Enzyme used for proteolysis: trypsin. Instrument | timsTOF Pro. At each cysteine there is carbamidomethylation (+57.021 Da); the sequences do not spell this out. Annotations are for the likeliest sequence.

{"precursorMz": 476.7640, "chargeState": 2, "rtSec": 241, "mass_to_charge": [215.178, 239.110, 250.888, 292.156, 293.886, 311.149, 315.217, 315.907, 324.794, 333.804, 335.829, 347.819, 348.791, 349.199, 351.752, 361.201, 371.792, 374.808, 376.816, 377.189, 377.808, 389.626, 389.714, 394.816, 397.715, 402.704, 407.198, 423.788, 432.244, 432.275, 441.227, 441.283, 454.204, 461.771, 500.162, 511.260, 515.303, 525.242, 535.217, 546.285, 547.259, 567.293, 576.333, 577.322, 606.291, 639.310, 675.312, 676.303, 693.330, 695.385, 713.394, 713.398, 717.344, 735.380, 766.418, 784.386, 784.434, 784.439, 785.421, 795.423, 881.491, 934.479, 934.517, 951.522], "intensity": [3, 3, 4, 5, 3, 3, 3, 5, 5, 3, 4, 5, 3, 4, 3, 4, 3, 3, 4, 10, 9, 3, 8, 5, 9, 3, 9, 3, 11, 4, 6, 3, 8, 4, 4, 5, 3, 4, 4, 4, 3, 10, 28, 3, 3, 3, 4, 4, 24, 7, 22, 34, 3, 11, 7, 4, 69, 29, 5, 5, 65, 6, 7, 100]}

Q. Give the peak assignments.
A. y5+ (576.333), y6+ (713.394), y7+ (784.434), y8+ (881.491), b4+ (377.189), b7+ (693.330), y6-H2O+ (695.385), y7-H2O+ (766.418), y8-H2O++ (432.244), b6-H2O+ (547.259), b7-H2O+ (675.312), b7-NH3+ (676.303), a4+ (349.199), internal HTSQ (454.204)

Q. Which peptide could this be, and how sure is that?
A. APAHTSQLK
Confidence in the match: near certain

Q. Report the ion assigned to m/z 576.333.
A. m/z 576.333 represents y5+, namely the last 5 residues (TSQLK), charge 1+.

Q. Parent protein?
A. Proline rich 36 (Prr36, E9PV26), residues 302 to 310.